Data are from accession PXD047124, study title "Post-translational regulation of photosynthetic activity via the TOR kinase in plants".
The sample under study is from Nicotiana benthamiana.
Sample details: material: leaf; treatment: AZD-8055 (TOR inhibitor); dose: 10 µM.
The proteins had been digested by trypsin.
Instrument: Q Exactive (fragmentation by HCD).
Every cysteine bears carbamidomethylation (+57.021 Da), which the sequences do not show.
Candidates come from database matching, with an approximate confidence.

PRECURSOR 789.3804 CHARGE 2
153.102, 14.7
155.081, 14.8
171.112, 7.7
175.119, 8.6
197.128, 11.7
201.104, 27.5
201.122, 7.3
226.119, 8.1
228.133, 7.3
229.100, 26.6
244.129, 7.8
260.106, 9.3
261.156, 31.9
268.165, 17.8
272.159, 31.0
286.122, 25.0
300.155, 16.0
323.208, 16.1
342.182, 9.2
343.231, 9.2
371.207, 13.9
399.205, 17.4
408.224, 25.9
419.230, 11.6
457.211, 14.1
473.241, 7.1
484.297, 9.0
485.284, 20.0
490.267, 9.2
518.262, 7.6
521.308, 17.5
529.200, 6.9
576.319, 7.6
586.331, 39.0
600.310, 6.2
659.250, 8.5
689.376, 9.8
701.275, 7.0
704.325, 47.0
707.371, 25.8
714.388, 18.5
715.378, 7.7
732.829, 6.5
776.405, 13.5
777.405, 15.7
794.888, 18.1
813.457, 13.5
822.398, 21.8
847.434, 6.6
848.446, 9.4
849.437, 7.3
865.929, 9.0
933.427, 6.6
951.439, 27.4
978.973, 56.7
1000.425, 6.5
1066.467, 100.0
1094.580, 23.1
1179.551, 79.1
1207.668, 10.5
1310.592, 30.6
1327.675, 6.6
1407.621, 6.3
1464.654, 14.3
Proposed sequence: IGPMLDEDGELFNK, firm, 99%
Modifications: none
Molecular formula: C69H108N16O24S
Calculated monoisotopic mass: 1576.7443 Da
Precursor error: +1.2 ppm
Cleavages seen: 11 of 13
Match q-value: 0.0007
Precursor neutral mass: 1576.746 Da
Matched peaks:
153.102, 14.7 [b_2-H2O]
155.081, 14.8 [internal-GP]
171.112, 7.7 [b_2]
175.119, 8.6 [n/a]
197.128, 11.7 [n/a]
201.104, 27.5 [internal-PM-CO]
201.122, 7.3 [n/a]
226.119, 8.1 [n/a]
228.133, 7.3 [n/a]
229.100, 26.6 [internal-PM]
244.129, 7.8 [y_2-NH3]
260.106, 9.3 [n/a]
261.156, 31.9 [y_2]
268.165, 17.8 [b_3]
272.159, 31.0 [n/a]
286.122, 25.0 [internal-GPM]
300.155, 16.0 [internal-GEL]
323.208, 16.1 [n/a]
342.182, 9.2 [internal-PML]
343.231, 9.2 [n/a]
371.207, 13.9 [a_4]
399.205, 17.4 [b_4]
408.224, 25.9 [y_3]
419.230, 11.6 [n/a]
457.211, 14.1 [internal-PMLD]
473.241, 7.1 [n/a]
484.297, 9.0 [n/a]
485.284, 20.0 [n/a]
490.267, 9.2 [n/a]
518.262, 7.6 [n/a]
521.308, 17.5 [y_4]
529.200, 6.9 [n/a]
576.319, 7.6 [n/a]
586.331, 39.0 [n/a]
600.310, 6.2 [n/a]
659.250, 8.5 [n/a]
689.376, 9.8 [n/a]
701.275, 7.0 [internal-PMLDED]
704.325, 47.0 [y_12++]
707.371, 25.8 [y_6]
714.388, 18.5 [n/a]
715.378, 7.7 [n/a]
732.829, 6.5 [y_13++]
776.405, 13.5 [n/a]
777.405, 15.7 [n/a]
794.888, 18.1 [n/a]
813.457, 13.5 [n/a]
822.398, 21.8 [y_7]
847.434, 6.6 [n/a]
848.446, 9.4 [n/a]
849.437, 7.3 [n/a]
865.929, 9.0 [n/a]
933.427, 6.6 [y_8-H2O]
951.439, 27.4 [y_8]
978.973, 56.7 [n/a]
1000.425, 6.5 [n/a]
1066.467, 100.0 [y_9]
1094.580, 23.1 [n/a]
1179.551, 79.1 [y_10]
1207.668, 10.5 [n/a]
1310.592, 30.6 [y_11]
1327.675, 6.6 [n/a]
1407.621, 6.3 [n/a]
1464.654, 14.3 [y_13]